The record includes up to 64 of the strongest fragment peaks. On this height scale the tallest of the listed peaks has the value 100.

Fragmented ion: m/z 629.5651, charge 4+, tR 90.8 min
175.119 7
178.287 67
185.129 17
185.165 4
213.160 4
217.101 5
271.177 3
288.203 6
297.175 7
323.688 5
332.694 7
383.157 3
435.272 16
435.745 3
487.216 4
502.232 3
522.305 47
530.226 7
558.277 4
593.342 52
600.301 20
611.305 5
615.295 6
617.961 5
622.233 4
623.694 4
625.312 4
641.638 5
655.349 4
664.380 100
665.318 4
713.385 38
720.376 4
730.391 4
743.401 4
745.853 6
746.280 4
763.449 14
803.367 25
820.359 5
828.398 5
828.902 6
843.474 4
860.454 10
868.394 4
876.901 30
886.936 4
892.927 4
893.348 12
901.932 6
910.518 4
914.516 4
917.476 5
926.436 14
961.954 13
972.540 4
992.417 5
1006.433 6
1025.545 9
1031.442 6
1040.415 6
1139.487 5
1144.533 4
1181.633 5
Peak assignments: 175.119: y1; 271.177: y2-NH3; 288.203: y2; 297.175: y5++; 323.688: y6-H2O++; 332.694: y6++; 435.272: y3; 487.216: b4; 522.305: y4; 593.342: y5; 600.301: b5; 625.312: precursor-NH3++++; 655.349: y12++; 664.380: y6; 713.385: b6; 745.853: b13++; 763.449: y7; 803.367: b14++; 828.398: y15++; 828.902: y15++ 13C; 860.454: b7; 868.394: b15-NH3++; 876.901: b15++; 892.927: y16-H2O++; 901.932: y16++; 910.518: y8; 917.476: b8; 926.436: b16++; 961.954: b17++; 1025.545: y9; 1181.633: y11
Rank 1: DKQDLIFGC[Carbamidomethyl]EQGVDFVAASFIR (0.99)
Error: +4.0 ppm
Matched intensity: 67%
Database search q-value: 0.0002
Source protein: Pyruvate kinase I (pykF, P0AD62)
Location: 174-195
Protein's organism: Escherichia coli
Neutral mass: 2514.231 Da

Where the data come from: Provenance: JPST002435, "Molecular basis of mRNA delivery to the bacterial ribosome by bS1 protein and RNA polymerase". The sample was taken from Escherichia coli. Sample details: fraction: peptide SEC fraction 8. Cleaved with trypsin. Spectra from Orbitrap Fusion Lumos, fragmentation method HCD.